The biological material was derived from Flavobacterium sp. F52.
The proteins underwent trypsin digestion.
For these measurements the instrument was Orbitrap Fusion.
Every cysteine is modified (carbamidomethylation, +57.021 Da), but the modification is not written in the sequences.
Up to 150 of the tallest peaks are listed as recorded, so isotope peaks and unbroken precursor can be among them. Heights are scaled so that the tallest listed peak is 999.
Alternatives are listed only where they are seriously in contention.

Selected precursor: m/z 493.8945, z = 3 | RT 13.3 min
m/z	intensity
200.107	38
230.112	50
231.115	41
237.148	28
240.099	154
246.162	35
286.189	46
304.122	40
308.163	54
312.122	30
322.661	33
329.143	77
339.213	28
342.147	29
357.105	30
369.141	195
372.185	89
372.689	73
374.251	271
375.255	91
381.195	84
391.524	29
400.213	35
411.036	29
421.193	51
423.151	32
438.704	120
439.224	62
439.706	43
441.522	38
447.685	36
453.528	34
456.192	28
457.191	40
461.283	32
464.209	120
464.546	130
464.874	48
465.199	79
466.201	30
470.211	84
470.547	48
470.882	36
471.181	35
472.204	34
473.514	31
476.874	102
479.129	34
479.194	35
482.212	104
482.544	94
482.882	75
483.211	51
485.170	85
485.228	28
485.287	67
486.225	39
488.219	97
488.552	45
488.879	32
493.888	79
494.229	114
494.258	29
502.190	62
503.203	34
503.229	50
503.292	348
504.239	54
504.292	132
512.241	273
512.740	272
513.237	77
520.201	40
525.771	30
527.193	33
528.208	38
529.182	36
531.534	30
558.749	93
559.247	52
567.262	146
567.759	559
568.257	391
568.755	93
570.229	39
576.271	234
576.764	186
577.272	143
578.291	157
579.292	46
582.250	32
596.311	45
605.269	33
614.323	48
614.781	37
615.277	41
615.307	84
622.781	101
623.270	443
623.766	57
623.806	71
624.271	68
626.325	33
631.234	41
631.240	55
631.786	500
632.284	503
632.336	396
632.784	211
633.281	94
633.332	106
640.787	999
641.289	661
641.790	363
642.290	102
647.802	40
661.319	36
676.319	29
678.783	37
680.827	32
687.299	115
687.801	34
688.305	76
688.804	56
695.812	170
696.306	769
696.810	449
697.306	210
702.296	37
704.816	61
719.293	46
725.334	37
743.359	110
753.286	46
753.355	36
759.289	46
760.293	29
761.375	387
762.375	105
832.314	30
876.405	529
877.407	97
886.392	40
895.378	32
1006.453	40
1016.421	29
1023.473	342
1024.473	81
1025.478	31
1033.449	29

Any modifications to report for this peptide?
Nope.

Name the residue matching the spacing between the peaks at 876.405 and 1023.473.
Spacing 147.068 -> phenylalanine (F), residue mass 147.068.

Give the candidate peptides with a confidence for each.
AQEQFDEEEARK [99%]

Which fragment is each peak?
640.787: y10(2+) | 696.306: y11-NH3(2+) | 641.289: y10(2+) 13C | 567.759: y9-NH3(2+) | 876.405: y7 | 632.284: y10-NH3(2+) | 631.786: y10-H2O(2+) | 696.810: y11-NH3(2+) 13C | 632.336: y5 | 568.257: y9-NH3(2+) 13C | 761.375: y6 | 641.790: y10(2+) 13C2 | 503.292: y4 | 1023.473: y8 | 512.241: y8(2+) | 512.740: y8(2+) 13C | 374.251: y3 | 576.271: y9(2+) | 632.784: y10-NH3(2+) 13C | 697.306: y11-NH3(2+) 13C2 | 695.812: y11-H2O(2+) | 567.262: y9-H2O(2+) | 504.292: y4 13C | 438.704: y7(2+) | 743.359: y6-H2O | 762.375: y6 13C | 642.290: y10(2+) 13C3 | 488.219: p-NH3(3+) | 877.407: y7 13C | 633.281: y10-NH3(2+) 13C2 | 568.755: y9-NH3(2+) 13C2 | 375.255: y3 13C | 372.185: y6-H2O(2+) | 615.307: y5-NH3 | 381.195: y6(2+) | 1024.473: y8 13C | 329.143: b3 | 513.237: y8(2+) 13C2 | 372.689: y6-H2O(2+) 13C | 485.287: y4-H2O | 704.816: y11(2+) | 308.163: y5-NH3(2+) | 503.229: y8-H2O(2+) | 614.323: y5-H2O | 719.293: b6 | 286.189: y2-NH3 | 488.552: p-NH3(3+) 13C | 520.201: int EQFD | 1006.453: y8-NH3 | 1025.478: y8 13C2 | 312.122: b3-NH3

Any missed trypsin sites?
No cut occurred after R11, so the count is 1.